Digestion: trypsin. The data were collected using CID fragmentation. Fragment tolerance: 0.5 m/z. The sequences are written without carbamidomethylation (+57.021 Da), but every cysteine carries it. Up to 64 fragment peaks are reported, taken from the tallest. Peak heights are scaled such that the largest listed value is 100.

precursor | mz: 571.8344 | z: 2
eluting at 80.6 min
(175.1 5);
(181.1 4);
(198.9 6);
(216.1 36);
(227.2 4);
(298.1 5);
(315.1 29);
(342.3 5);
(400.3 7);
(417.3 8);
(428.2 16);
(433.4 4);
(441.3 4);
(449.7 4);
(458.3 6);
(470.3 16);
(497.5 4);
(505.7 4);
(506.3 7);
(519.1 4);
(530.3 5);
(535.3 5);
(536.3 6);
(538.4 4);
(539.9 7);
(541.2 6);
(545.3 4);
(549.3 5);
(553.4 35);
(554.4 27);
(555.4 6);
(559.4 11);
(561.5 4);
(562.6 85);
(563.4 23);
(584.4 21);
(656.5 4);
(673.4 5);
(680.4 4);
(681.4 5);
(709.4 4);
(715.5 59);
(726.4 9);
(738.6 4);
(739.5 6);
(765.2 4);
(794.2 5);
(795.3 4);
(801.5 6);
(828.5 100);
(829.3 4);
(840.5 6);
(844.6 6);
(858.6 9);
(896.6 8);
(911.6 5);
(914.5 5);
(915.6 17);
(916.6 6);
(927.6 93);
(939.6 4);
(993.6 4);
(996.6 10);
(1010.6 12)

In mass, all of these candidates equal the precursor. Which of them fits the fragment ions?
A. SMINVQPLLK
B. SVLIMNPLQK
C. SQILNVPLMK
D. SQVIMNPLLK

SQVIMNPLLK, choice D.

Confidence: 99%
Identified fragments: 470.3 [y4+], 584.4 [y5+], 715.5 [y6+], 828.5 [y7+], 927.6 [y8+], 216.1 [b2+], 315.1 [b3+], 428.2 [b4+], 559.4 [b5+], 673.4 [b6+], 996.6 [b9+], 400.3 [a4+], 562.6 [precursor-H2O++]